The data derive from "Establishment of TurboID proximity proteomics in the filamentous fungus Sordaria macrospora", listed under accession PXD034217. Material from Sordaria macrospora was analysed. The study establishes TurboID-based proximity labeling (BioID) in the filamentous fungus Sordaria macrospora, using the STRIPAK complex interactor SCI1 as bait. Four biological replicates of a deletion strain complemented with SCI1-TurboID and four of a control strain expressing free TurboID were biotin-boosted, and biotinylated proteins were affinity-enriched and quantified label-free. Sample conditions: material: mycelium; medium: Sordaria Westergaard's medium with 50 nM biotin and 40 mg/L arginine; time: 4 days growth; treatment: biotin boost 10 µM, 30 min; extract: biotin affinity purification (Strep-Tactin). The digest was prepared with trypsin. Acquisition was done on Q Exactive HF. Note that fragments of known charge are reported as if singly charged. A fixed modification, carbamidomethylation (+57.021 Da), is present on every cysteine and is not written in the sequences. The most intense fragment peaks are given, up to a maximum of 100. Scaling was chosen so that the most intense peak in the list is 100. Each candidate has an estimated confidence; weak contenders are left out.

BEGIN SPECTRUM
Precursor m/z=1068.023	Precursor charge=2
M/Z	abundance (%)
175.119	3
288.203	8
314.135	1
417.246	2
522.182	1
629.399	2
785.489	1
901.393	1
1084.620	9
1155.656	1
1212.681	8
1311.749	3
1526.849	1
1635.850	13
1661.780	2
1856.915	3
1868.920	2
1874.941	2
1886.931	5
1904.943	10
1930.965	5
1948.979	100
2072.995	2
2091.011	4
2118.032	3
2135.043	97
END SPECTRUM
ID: ADPTDSSQVGAPMAGVLVELR and a sodium ion in place of a proton (+21.982 Da), position not fixed by the fragments
Estimated probability: 90%
Organism: Sordaria macrospora
Precursor neutral mass: 2134.031 Da
Annotated peaks: 175.119 (y1) | 288.203 (y2) | 417.246 (y3) | 629.399 (y5) | 785.489 (y7) | 1084.620 (y10) | 1155.656 (y11) | 1212.681 (y12) | 1311.749 (y13) | 1526.849 (y15) | 1948.979 (y19) | 522.182 (b5) | 1930.965 (y19-18) | 2135.043 (p) | 314.135 (internal DPT)